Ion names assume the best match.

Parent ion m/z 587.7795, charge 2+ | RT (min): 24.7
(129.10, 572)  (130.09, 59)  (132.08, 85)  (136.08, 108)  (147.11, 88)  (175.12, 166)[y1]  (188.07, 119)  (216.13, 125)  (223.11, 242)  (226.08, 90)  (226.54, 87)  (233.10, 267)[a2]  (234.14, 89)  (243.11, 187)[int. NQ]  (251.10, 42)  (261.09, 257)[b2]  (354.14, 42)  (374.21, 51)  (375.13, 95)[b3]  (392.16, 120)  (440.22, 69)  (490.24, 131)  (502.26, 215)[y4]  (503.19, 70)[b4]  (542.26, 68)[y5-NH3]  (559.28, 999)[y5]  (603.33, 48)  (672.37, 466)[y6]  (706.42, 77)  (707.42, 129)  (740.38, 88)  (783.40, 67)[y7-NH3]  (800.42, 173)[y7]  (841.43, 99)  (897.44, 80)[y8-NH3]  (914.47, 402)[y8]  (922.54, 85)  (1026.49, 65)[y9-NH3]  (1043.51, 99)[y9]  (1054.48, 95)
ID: MENQLGPTER
Conf.: almost certain
Elemental formula: C47H79N15O18S
Mass error: -0.3 ppm
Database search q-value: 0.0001
Neutral mass: 1173.544 Da
Residues the ladder does not order: P7-E9

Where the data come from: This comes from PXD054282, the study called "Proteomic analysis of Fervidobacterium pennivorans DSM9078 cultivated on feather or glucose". The sample was taken from Fervidobacterium pennivorans DSM 9078. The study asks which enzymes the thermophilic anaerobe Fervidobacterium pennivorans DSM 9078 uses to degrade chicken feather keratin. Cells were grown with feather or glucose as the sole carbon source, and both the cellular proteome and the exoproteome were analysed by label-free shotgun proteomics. Recorded for this sample: strain: DSM 9078; genome: CP003260. The peptides result from digestion with trypsin. Acquired on Orbitrap Exploris 480.